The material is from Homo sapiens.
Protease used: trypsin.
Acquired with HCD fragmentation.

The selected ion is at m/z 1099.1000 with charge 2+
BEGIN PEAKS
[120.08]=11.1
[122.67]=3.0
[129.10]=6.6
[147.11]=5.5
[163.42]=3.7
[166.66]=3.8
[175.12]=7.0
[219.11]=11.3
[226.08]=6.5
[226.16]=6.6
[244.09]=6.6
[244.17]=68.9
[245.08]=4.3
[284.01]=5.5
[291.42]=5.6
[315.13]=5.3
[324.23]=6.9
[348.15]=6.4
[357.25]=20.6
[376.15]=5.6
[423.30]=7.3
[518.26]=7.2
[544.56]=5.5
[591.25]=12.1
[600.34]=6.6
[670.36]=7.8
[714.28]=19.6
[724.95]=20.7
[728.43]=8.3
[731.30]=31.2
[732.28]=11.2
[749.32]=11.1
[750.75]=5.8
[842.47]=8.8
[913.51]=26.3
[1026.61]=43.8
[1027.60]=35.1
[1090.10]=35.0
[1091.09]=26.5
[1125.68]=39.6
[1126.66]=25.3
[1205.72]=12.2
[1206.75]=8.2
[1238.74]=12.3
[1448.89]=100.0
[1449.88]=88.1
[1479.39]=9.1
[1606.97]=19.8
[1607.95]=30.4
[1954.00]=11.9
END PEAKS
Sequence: FAENQ(+0.98)GTPLLVIANKQDLPK
Probability correct: 65%
Close rivals: FAEN(+0.98)QGTPLLVIANKQDLPK (35%)
Same sequence; the site is what is uncertain.
Protein: ADP-ribosylation factor-like protein 4C (ARL4C, P56559) | Location: 114-133
Assigned peaks for the leading candidate:
immonium F	120.08
y1-H2O	129.10
y1	147.11
b2	219.11
int. EN-H2O	226.08
y2-H2O	226.16
int. EN	244.09
y2	244.17
int. AEN	315.13
int. PLL	324.23
b3	348.15
y3	357.25
int. PLLV	423.30
b5	591.25
y5	600.34
y13²⁺	724.95
y6	728.43
b7-H2O	731.30
b7-NH3	732.28
b7	749.32
y7	842.47
y8	913.51
y9	1026.61
precursor-H2O²⁺	1090.10
y10	1125.68
y11	1238.74
y13	1448.89
y15	1606.97
b18	1954.00